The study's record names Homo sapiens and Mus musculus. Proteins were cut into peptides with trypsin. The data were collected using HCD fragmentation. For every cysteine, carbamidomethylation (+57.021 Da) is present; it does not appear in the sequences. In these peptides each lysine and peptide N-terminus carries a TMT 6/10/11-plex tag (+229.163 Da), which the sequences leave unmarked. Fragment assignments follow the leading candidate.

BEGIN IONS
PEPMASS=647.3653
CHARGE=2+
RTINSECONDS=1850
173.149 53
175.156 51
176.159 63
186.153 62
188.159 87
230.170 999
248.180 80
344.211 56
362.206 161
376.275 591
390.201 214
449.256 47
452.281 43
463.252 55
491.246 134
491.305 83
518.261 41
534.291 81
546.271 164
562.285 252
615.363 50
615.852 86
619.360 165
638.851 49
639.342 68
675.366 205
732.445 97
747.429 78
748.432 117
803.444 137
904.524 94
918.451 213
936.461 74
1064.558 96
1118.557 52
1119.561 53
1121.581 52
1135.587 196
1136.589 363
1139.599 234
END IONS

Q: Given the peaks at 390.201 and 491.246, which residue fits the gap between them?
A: A difference of 101.045 is observed; it matches threonine (T), residue mass 101.048.

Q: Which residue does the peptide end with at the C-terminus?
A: The residue is lysine (K).

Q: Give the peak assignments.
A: intact tag at 230.170, a1 at 362.206, y1 at 376.275, b1 at 390.201, a2 at 463.252, b2 at 491.246, y2 at 491.305, a3 at 534.291, b3 at 562.285, y3 at 619.360, parent-NH3^2 at 638.851, b4 at 675.366, y4 at 732.445, y6 at 904.524, b6 at 918.451

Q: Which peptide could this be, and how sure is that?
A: CTALQDK - high, 99%

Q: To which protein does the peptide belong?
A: THO complex subunit 2 (THOC2, Q8NI27, Homo sapiens), residues 931 to 937; it is shared, with other genes numbering 2.

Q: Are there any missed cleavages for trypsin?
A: No missed sites.